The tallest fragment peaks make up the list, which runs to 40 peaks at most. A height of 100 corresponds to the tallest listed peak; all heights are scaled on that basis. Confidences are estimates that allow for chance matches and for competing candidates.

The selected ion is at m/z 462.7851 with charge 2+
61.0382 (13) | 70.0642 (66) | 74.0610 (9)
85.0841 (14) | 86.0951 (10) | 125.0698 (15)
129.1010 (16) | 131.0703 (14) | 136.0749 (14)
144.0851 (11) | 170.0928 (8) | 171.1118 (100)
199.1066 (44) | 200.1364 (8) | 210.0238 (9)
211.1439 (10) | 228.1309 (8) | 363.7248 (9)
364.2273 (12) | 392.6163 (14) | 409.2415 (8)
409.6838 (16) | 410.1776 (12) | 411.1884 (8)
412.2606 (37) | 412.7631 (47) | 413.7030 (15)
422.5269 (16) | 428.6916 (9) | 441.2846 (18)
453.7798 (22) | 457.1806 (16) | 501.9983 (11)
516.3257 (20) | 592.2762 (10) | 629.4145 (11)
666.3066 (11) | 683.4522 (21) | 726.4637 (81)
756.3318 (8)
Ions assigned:
- 70.0642: immonium P
- 74.0610: a1
- 86.0951: immonium L/I
- 171.1118: a2
- 199.1066: b2
- 211.1439: int. PL
- 409.2415: b4
- 412.2606: y7(2+)
- 453.7798: precursor-H2O(2+)
- 516.3257: y4
- 629.4145: y5
- 726.4637: y6
Best match: TPPLAK(carb)VR
Posterior probability: 85%
Alternative assignments: something else - 15%
Modified residues: carbamylation on K6
Formula: C41H73N13O11
Calculated mass: 923.5553 Da
Error: +0.4 ppm
Backbone bonds with an ion: 4 of 7
Protein match: Transcriptional regulator (HFX_2853, I3R8G3)
Location: 147-154
Stretches of unproven order: A5-R8

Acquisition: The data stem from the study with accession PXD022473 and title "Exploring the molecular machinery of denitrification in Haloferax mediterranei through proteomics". Sample origin: Haloferax mediterranei ATCC 33500. Conditions of this sample: strain: R-4 (ATCC 33500); material: membrane fraction (detergent micelles); genotype: wild type; treatment: anaerobic with 50 mM nitrate (denitrifying); time: 6 days anaerobic incubation; medium: 20% salt water with 0.5% yeast extract; extract: Triton X-100 solubilised membrane proteins; method: reversed-phase peptide LC, positive ESI QTOF, Auto MS/MS. Protease used: trypsin. MS2 fragmentation method: CID.